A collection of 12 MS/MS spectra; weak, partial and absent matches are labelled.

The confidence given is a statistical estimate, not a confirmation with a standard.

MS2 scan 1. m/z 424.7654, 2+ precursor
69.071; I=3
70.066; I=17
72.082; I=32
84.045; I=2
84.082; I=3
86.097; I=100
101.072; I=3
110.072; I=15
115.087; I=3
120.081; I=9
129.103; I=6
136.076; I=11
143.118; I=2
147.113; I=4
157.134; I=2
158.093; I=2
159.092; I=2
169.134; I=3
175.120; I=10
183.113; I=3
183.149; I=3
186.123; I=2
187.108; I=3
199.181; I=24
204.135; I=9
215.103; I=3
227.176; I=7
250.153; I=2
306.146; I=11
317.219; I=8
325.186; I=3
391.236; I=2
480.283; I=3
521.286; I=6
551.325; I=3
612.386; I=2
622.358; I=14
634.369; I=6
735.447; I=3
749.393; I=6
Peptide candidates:
* LLAAYLGK (firm, 99%)
Calculated mass: 847.5167 Da | Cleavages seen: 7 of 7 | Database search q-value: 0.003 | Protein's organism: Streptomyces rimosus
Annotated peaks: 147.113 [y1], 204.135 [y2], 317.219 [y3], 480.283 [y4], 551.325 [y5], 622.358 [y6], 735.447 [y7], 227.176 [b2], 129.103 [y1-H2O], 186.123 [y2-H2O], 187.108 [y2-NH3], 199.181 [a2], 306.146 [internal AAY], 84.082 [K-NH3 immonium], 86.097 [L/I immonium], 136.076 [Y immonium]

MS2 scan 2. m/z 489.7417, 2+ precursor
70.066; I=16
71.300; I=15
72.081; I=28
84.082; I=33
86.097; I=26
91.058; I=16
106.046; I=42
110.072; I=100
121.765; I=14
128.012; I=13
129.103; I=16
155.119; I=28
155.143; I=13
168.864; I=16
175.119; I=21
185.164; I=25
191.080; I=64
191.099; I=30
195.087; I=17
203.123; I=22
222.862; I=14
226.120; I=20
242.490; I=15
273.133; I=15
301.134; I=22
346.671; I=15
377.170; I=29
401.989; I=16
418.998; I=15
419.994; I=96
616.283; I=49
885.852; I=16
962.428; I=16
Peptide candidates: no confident match

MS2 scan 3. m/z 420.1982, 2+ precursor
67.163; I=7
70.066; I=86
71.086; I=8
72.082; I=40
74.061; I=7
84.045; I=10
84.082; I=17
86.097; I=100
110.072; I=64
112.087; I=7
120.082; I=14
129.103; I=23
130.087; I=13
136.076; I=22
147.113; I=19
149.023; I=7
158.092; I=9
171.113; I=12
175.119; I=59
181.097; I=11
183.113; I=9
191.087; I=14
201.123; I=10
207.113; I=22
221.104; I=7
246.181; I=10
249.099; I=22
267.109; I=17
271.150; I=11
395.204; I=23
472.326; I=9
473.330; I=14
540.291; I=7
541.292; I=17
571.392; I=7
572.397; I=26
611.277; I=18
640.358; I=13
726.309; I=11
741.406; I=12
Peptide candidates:
* LDTDGYR (fair, 70%)
Annotated peaks: 175.119 [y1], 395.204 [y3], 611.277 [y5], 726.309 [y6], 158.092 [y1-NH3], 201.123 [a2], 74.061 [T immonium], 86.097 [L/I immonium], 112.087 [R-NH3 immonium], 136.076 [Y immonium]

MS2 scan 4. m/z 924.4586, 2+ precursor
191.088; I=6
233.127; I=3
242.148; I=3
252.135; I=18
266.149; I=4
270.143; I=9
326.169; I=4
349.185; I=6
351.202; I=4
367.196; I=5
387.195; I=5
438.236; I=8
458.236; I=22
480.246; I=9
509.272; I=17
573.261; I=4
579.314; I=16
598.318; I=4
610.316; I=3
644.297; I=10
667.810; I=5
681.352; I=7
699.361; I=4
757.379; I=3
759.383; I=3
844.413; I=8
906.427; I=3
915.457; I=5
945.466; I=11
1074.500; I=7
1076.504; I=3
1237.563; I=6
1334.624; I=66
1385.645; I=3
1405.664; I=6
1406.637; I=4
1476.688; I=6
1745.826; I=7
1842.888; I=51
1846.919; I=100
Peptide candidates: no confident match

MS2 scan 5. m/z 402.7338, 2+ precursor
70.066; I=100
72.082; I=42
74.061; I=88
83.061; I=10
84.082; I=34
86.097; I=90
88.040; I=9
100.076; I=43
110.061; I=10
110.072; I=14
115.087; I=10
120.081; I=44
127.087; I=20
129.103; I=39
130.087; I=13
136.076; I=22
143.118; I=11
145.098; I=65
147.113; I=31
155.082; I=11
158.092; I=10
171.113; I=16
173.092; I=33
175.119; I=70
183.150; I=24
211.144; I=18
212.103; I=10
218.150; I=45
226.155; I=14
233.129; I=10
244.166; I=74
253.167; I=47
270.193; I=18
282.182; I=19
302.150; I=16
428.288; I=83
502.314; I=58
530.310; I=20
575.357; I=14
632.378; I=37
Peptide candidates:
* ATGFPIAK (good, 90%)
Calculated mass: 803.4541 Da | Cleavages seen: 5 of 7 | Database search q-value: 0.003 | Protein's organism: Streptomyces rimosus
Annotated peaks: 147.113 [y1], 218.150 [y2], 428.288 [y4], 575.357 [y5], 632.378 [y6], 173.092 [b2], 129.103 [y1-H2O], 130.087 [y1-NH3], 155.082 [b2-H2O], 212.103 [b3-H2O], 145.098 [a2], 183.150 [internal PI-CO], 211.144 [internal PI], 282.182 [internal PIA], 302.150 [internal GFP], 70.066 [P immonium], 74.061 [T immonium], 84.082 [K-NH3 immonium], 86.097 [L/I immonium], 120.081 [F immonium]

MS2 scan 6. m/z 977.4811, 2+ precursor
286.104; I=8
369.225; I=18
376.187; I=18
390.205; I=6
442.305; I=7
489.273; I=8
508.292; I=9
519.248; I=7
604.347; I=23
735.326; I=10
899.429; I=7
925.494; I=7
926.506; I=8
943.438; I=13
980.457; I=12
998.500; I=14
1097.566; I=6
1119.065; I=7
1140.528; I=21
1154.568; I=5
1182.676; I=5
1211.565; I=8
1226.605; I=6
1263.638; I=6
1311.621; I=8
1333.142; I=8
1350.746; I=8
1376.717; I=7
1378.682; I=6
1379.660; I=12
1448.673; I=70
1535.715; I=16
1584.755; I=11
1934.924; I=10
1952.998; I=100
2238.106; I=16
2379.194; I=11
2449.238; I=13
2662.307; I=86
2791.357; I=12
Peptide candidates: no peptide assigned

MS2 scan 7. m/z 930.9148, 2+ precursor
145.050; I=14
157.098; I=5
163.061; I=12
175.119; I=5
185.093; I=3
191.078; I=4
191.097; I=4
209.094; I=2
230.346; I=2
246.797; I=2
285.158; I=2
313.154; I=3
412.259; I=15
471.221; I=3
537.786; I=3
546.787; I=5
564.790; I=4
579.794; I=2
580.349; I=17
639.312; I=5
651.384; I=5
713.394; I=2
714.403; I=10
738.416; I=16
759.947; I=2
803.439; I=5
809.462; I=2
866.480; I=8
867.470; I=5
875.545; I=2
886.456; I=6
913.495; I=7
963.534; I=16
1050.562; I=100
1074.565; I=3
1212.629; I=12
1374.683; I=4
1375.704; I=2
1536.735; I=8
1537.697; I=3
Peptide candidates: none found

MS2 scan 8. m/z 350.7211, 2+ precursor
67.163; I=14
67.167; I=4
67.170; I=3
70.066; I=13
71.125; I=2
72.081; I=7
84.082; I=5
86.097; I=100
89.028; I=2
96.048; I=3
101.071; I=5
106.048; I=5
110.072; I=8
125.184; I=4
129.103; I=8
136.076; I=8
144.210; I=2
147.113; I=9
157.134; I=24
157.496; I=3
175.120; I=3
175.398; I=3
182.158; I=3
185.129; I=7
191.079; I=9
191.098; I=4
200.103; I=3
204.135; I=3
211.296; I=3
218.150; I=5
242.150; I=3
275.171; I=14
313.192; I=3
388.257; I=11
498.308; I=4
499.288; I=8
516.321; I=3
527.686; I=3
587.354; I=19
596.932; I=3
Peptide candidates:
* LAQLGAK (good, 95%)
Calculated mass: 699.4279 Da | Cleavages seen: 6 of 6 | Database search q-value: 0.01 | Protein's organism: Streptomyces rimosus
Annotated peaks: 147.113 [y1], 218.150 [y2], 275.171 [y3], 388.257 [y4], 516.321 [y5], 587.354 [y6], 185.129 [b2], 313.192 [b3], 129.103 [y1-H2O], 499.288 [y5-NH3], 157.134 [a2], 200.103 [internal AQ], 242.150 [internal QL], 84.082 [K-NH3 immonium], 86.097 [L/I immonium], 101.071 [Q immonium]

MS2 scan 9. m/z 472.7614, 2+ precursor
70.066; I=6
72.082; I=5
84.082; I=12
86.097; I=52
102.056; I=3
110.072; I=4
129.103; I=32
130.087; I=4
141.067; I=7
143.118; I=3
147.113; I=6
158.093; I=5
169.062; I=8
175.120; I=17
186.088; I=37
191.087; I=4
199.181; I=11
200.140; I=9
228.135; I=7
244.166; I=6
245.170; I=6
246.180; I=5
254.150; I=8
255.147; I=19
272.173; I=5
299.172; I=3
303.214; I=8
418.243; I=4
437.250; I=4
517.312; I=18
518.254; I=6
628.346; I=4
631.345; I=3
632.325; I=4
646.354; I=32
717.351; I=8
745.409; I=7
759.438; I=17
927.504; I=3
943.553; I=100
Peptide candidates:
* AQVIDKDR (fair, 75%)
* NALSELAAR (speculative, 5%)
Annotated peaks (top candidate): 175.120 [y1], 418.243 [y3], 646.354 [y5], 299.172 [b3], 158.093 [y1-NH3], 628.346 [y5-H2O], 72.082 [V immonium], 84.082 [K-NH3 immonium], 86.097 [L/I immonium]

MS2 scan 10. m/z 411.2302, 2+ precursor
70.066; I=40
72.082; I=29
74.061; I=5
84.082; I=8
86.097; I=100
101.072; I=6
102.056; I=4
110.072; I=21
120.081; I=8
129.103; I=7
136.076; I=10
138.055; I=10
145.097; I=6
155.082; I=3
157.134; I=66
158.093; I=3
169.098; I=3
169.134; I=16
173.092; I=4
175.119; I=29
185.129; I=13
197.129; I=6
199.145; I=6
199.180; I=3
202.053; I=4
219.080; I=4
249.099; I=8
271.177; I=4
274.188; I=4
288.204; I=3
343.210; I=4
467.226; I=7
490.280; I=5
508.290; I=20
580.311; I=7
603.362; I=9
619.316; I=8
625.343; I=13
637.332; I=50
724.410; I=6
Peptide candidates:
* AIEGYIR (fair, 70%)
* ALEGYLR (speculative, 5%)
Annotated peaks (top candidate): 175.119 [y1], 288.204 [y2], 508.290 [y4], 637.332 [y5], 185.129 [b2], 158.093 [y1-NH3], 271.177 [y2-NH3], 490.280 [y4-H2O], 619.316 [y5-H2O], 157.134 [a2], 86.097 [L/I immonium], 102.056 [E immonium], 136.076 [Y immonium]

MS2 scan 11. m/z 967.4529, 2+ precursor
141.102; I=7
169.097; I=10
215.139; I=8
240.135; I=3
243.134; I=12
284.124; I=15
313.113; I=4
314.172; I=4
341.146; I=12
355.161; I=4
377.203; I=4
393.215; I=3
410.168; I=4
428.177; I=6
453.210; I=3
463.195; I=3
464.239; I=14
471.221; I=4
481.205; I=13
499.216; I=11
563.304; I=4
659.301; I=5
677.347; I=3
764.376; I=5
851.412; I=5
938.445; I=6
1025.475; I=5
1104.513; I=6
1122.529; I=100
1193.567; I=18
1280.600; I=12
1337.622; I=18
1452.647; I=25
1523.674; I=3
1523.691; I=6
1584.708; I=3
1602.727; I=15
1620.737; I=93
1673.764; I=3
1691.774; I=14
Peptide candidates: unidentified

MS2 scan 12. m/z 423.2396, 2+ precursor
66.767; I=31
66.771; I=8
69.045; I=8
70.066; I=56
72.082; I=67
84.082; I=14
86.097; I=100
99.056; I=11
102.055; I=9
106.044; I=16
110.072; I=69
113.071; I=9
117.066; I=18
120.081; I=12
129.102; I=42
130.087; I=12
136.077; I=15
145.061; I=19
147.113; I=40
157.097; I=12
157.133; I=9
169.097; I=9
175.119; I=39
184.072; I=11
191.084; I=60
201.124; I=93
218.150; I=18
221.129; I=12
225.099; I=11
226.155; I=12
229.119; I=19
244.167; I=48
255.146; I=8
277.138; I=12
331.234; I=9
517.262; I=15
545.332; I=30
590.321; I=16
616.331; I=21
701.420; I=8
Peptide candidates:
* GSGVVDLAK (good, 85%)
Calculated mass: 844.4654 Da | Cleavages seen: 5 of 8 | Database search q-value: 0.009 | Protein's organism: Streptomyces rimosus
Annotated peaks: 147.113 [y1], 218.150 [y2], 331.234 [y3], 545.332 [y5], 701.420 [y7], 145.061 [b2], 129.102 [y1-H2O], 130.087 [y1-NH3], 201.124 [y2-NH3], 184.072 [b3-H2O], 117.066 [a2], 157.097 [internal GV], 229.119 [internal DL], 72.082 [V immonium], 84.082 [K-NH3 immonium], 86.097 [L/I immonium]

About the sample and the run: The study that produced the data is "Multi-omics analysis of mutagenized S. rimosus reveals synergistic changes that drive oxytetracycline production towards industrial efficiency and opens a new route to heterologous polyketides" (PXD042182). The biological material was derived from Streptomyces rimosus subsp. rimosus. Protein digestion was performed with trypsin. Measurements were performed with Q Exactive HF as the instrument. These are deconvoluted peaks, so an ion of higher charge, the precursor included, can appear at its 1+ m/z.